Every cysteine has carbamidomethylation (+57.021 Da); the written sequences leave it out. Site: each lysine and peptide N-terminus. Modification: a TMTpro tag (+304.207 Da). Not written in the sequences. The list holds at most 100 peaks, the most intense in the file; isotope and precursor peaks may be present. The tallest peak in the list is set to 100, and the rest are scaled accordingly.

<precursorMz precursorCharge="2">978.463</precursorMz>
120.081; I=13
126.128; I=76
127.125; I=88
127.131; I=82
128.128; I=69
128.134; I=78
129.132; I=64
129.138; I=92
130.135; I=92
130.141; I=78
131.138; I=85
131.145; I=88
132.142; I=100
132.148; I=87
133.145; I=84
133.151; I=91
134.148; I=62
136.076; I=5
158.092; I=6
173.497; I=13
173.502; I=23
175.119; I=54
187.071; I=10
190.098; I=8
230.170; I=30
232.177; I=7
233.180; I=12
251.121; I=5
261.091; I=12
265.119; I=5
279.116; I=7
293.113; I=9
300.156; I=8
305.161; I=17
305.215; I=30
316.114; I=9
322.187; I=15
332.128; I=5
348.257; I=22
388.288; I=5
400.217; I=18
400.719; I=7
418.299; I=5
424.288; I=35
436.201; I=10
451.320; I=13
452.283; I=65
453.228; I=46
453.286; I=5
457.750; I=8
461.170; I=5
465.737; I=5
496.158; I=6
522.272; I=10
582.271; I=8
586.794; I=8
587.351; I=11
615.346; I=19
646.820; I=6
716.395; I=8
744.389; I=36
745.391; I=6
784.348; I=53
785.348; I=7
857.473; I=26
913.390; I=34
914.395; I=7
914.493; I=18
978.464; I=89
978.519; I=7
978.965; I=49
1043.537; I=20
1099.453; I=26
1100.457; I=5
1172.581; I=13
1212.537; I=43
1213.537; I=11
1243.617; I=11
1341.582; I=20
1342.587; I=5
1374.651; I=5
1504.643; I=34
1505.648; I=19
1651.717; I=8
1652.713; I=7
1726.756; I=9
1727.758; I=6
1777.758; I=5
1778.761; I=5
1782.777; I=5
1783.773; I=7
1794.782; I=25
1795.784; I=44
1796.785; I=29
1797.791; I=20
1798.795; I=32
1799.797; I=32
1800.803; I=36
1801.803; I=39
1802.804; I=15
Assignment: FYELGEEAMEMFR (prob. 99%)
Matched intensity: 81%
Protein match: Potassium voltage-gated channel subfamily A member 2 (Kcna2, P63142)
Location: 115-127
Organism: Rattus norvegicus
Order not shown by the fragments: none
Annotation: 132.142 = reporter; 129.138 = reporter; 130.135 = reporter; 133.151 = reporter; 978.464 = parent++; 127.125 = reporter; 131.145 = reporter; 132.148 = reporter; 131.138 = reporter; 133.145 = reporter; 127.131 = reporter; 130.141 = reporter; 128.134 = reporter; 126.128 = reporter; 128.128 = reporter; 452.283 = b1+; 129.132 = reporter; 134.148 = reporter; 175.119 = y1+; 784.348 = y6+; 978.965 = parent++ isotope; 453.228 = y3+; 1212.537 = y10+; 744.389 = b3+; 424.288 = a1+; 1504.643 = y12+; 913.390 = y7+; 305.215 = cleaved tag; 1099.453 = y9+; 857.473 = b4+; 1341.582 = y11+; 1043.537 = b6+; 1505.648 = y12+ isotope; 615.346 = b2+; 914.493 = b5+; 305.161 = y2-NH3+; 322.187 = y2+; 120.081 = immonium F; 1172.581 = b7+; 261.091 = int(ME); 1243.617 = b8+; 1213.537 = y10+ isotope; 587.351 = a2+; 187.071 = int(GE); 436.201 = y3-NH3+; 316.114 = int(GEE); 293.113 = int(YE); 716.395 = a3+; 582.271 = y4+; 300.156 = int(ELG); 785.348 = y6+ isotope; 914.395 = y7+ isotope; 279.116 = int(MF); 745.391 = b3+ isotope; 158.092 = y1-NH3+; 136.076 = immonium Y; 461.170 = int(EEAM); 332.128 = int(EAM); 265.119 = int(YE-CO); 1342.587 = y11+ isotope; 453.286 = b1+ isotope; 251.121 = int(MF-CO); 1100.457 = y9+ isotope; 1374.651 = b9+

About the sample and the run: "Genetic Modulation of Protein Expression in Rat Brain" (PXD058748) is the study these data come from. Species of origin: Rattus norvegicus. Recorded for this sample: material: whole brain. Peptides were produced with trypsin as the protease. Mass spectrometer: Orbitrap Fusion. Fragmentation method: HCD.